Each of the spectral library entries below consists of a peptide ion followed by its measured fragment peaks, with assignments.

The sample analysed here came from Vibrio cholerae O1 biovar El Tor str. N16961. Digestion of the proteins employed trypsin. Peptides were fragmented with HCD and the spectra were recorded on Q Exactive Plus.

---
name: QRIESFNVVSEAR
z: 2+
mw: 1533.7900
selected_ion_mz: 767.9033
masses: [101.071, 110.071, 120.081, 129.102, 130.087, 133.086, 136.076, 147.113, 159.092, 173.074, 173.128, 175.119, 185.165, 186.124, 187.108, 200.139, 201.123, 213.160, 229.133, 244.112, 246.156, 251.114, 260.197, 268.141, 284.105, 285.167, 445.203, 448.214, 462.230, 487.756, 495.754, 527.295, 544.275, 561.300, 574.293, 617.805, 676.325, 750.384, 752.897, 758.389, 758.896, 759.392, 774.409, 825.457, 875.441, 921.477, 935.490, 974.505, 1008.510, 1038.534, 1054.408, 1070.597, 1073.575, 1119.573, 1137.552, 1147.574, 1160.607, 1232.671, 1234.611, 1250.641, 1261.652, 1272.624, 1289.648, 1360.688]
heights: [5, 4, 9, 18, 5, 12, 10, 8, 5, 14, 6, 21, 6, 4, 4, 4, 12, 6, 4, 4, 42, 4, 4, 11, 10, 8, 4, 4, 6, 4, 6, 10, 4, 7, 7, 5, 8, 16, 4, 7, 86, 100, 6, 4, 7, 5, 4, 9, 18, 4, 6, 4, 10, 4, 12, 12, 4, 11, 7, 19, 7, 4, 27, 8]
assignment: ["a(1)", null, "imm. F", null, null, null, null, null, null, null, null, "y(1)", null, null, "internal-VS", null, null, null, null, null, "y(2)", null, null, "b(2)-NH3", null, "b(2)", "y(4)-NH3", null, "y(4)", "b(8)(2+)", "y(9)-H2O(2+)", "b(4)", "y(5)-NH3", "y(5)", null, null, null, null, null, null, "prec-H2O(2+)", "prec-NH3(2+)", "y(7)", null, "b(7)", "y(8)", null, "b(8)", "y(9)", null, null, null, "b(9)", null, "y(10)", null, "b(10)", null, null, "y(11)", "a(11)", "b(11)-NH3", "b(11)", "b(12)"]
Assignment confidence: 0.99

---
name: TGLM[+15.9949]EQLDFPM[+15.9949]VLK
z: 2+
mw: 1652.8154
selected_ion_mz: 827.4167
masses: [101.070, 110.071, 120.080, 129.065, 129.101, 136.075, 147.112, 159.091, 171.111, 185.162, 186.086, 193.176, 199.179, 201.122, 230.072, 240.135, 245.094, 260.194, 272.158, 282.143, 310.137, 539.350, 592.321, 603.349, 750.420, 806.463, 865.440, 914.528, 934.510, 1235.621]
heights: [16, 30, 64, 21, 52, 100, 28, 79, 19, 16, 14, 14, 16, 54, 16, 16, 15, 21, 23, 15, 30, 22, 28, 59, 22, 21, 48, 20, 23, 28]
assignment: ["imm. Q", null, "imm. F", null, "y(1)-H2O", null, "y(1)", null, null, null, null, null, null, null, null, null, null, "y(2)", "b(3)", null, null, "y(5)-CH4SO", null, "y(5)", "y(6)", null, "y(7)", "y(8)-CH4SO", null, "y(10)"]
Assignment confidence: 0.99

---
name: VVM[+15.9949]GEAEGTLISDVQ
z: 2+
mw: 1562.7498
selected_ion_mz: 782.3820
masses: [101.071, 112.050, 120.081, 126.055, 129.102, 130.050, 130.086, 136.076, 138.054, 147.076, 147.112, 152.056, 168.065, 171.149, 174.160, 175.119, 186.075, 187.107, 201.123, 203.065, 204.086, 207.112, 229.118, 246.144, 246.180, 302.135, 316.149, 337.148, 343.161, 346.178, 354.177, 360.223, 382.168, 405.140, 414.236, 442.235, 448.200, 469.166, 471.180, 517.694, 588.334, 603.278, 639.754, 668.326, 675.293, 697.312, 714.319, 732.323, 745.343, 759.322, 761.336, 764.389, 787.313, 788.320, 789.330, 805.332, 806.325, 872.380, 890.387, 967.437, 985.466, 1003.474, 1004.461, 1360.595]
heights: [5, 4, 6, 6, 8, 23, 2, 6, 18, 56, 7, 2, 7, 2, 6, 4, 2, 4, 5, 2, 8, 2, 5, 16, 4, 2, 2, 2, 12, 5, 4, 2, 7, 2, 2, 3, 5, 2, 10, 13, 100, 2, 2, 2, 2, 2, 2, 6, 2, 2, 2, 9, 9, 13, 24, 4, 2, 13, 10, 2, 16, 11, 2, 2]
assignment: ["imm. Q", null, null, null, null, "y(1)-NH3", null, null, null, "y(1)", null, null, null, "a(2)", null, null, null, null, null, null, null, null, "y(2)-NH3", "y(2)", null, "internal-SDV", "internal-ISD", null, "y(3)-H2O", "b(3)", null, null, null, "internal-M[+15.9949]GEA", null, null, "y(4)", null, null, null, null, "b(6)", null, "b(7)-CH4SO", null, null, null, "b(7)", null, null, null, null, null, null, null, null, null, "b(9)-H2O", "b(9)", null, "b(10)-H2O", "b(10)", null, null]
Assignment confidence: 0.99